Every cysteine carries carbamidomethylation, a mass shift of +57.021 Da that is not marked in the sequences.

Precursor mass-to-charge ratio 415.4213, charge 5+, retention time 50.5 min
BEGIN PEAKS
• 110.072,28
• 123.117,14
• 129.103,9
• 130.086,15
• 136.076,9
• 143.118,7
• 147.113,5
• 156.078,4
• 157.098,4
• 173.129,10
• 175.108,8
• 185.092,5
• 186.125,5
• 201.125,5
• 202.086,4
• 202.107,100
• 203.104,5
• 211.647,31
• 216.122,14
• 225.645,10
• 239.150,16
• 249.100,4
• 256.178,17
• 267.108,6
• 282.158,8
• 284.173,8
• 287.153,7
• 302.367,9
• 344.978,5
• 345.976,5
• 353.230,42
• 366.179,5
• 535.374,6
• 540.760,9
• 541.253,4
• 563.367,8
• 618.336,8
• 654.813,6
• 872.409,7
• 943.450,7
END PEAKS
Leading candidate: VRPPITTVEHAGDESSLHK (very strong)
Precursor error: +2.4 ppm | Cleavages seen: 10 of 18 | From protein: Peroxisomal acyl-coenzyme A thioester hydrolase 1 (TES1, P41903) | Position in protein: 213-231 | Protein's organism: Saccharomyces cerevisiae | Residues the ladder does not order: V1-R2, V8-E9, G12-L17
Fragment matches: 110.072: immonium H, 129.103: y1-H2O, 130.086: y1-NH3, 147.113: y1, 225.645: b4^2+, 239.150: b2-NH3, 256.178: b2, 284.173: y2, 344.978: y16^5+, 353.230: b3, 366.179: VEH internal, 535.374: a5, 540.760: y10^2+, 563.367: b5, 654.813: y12^2+, 872.409: y8, 943.450: y9

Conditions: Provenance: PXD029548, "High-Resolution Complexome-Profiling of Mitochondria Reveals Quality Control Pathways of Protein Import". The sample was prepared from Saccharomyces cerevisiae. Experimental condition: material: isolated mitochondria; extract: digitonin-solubilised protein complexes, blue native gel slice; fraction: gel slice 113. The proteins were cleaved with trypsin. Note that the instrument was Orbitrap Exploris 480.